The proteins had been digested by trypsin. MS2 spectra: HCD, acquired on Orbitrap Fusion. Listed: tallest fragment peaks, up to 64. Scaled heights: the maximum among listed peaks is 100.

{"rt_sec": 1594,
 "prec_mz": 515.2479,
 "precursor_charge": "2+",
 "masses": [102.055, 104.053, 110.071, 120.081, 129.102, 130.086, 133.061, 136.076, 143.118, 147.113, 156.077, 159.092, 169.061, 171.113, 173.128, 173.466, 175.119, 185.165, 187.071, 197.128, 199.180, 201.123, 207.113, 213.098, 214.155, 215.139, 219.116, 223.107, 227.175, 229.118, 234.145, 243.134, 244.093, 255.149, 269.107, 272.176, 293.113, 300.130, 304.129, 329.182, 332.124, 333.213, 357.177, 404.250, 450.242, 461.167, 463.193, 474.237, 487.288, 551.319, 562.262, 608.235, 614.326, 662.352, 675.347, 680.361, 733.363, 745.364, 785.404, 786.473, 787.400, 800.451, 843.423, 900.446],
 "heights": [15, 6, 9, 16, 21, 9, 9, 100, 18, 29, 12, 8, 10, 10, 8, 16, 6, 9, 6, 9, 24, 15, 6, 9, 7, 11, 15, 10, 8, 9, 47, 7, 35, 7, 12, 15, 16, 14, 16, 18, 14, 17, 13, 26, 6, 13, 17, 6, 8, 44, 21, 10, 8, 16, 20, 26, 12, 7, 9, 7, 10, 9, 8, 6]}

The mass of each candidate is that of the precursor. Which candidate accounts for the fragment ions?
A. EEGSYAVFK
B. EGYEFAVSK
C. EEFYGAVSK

B. b and y ions matched in the spectrum: 2 for A, 9 for B and 5 for C.

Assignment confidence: almost certain
Assigned peaks:
147.113,y1
234.145,y2
333.213,y3
404.250,y4
551.319,y5
680.361,y6
843.423,y7
900.446,y8
187.071,b2
129.102,y1-H2O
130.086,y1-NH3
662.352,y6-H2O
169.061,b2-H2O
332.124,b3-H2O
461.167,b4-H2O
608.235,b5-H2O
102.055,a1
143.118,int AV-CO
171.113,int AV
293.113,int YE
120.081,imm(F)
136.076,imm(Y)